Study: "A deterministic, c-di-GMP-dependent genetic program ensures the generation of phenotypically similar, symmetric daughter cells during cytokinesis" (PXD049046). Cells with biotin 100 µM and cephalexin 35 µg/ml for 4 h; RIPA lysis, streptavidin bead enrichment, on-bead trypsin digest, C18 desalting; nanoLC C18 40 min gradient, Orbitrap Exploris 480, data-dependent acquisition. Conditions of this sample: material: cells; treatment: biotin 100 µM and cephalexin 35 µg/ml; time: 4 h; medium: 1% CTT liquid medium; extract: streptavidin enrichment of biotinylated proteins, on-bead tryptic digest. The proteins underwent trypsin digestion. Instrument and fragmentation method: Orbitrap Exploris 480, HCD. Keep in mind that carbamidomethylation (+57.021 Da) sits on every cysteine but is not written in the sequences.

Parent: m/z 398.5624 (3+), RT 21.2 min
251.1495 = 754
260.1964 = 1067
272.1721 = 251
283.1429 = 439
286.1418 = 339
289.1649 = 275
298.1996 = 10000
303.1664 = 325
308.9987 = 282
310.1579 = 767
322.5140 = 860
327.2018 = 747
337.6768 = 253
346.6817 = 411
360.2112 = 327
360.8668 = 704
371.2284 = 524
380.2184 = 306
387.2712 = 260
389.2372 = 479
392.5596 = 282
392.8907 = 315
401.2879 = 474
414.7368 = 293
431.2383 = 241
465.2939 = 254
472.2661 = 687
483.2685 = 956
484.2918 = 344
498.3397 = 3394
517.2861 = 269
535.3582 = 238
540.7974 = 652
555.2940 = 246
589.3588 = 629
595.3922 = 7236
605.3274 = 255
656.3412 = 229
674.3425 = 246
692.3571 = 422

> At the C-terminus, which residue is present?
It is lysine (K).

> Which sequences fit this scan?
LHK[+226.0776]SLELK
Match confidence: very likely, 90%

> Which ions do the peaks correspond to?
251.1495 b2 | 260.1964 y2 | 303.1664 b3^2+ | 337.6768 b4-H2O^2+ | 346.6817 b4^2+ | 360.8668 y7^3+ | 371.2284 y3-H2O | 389.2372 y3 | 392.5596 parent-H2O^3+ | 392.8907 parent-NH3^3+ | 472.2661 y6^2+ | 540.7974 y7^2+ | 589.3588 y5 | 605.3274 b3 | 674.3425 b4-H2O | 692.3571 b4